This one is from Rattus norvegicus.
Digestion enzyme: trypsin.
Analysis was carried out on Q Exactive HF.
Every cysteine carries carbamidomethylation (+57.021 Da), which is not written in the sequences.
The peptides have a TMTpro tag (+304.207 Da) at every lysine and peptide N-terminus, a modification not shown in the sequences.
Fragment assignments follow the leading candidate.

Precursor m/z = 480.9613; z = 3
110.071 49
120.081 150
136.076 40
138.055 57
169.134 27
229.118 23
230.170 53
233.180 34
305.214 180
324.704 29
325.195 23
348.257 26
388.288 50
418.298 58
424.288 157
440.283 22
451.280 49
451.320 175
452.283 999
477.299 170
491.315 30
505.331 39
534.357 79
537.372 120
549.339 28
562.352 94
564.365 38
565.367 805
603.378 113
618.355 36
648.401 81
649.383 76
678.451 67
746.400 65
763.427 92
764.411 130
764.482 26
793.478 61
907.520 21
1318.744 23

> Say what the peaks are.
452.283 [b1], 565.367 [b2], 305.214 [cleaved tag], 451.320 [y1], 424.288 [a1], 120.081 [Imm-F], 537.372 [a2], 763.427 [y4], 648.401 [y3], 534.357 [y2], 678.451 [b3], 746.400 [y4-17], 793.478 [b4], 324.704 [y3^2+], 229.118 [ID internal], 907.520 [b5]

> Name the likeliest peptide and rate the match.
FIIDNT(-h2o)K
Certainty: good, 90%

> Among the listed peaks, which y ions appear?
y1, y2, y3 and y4.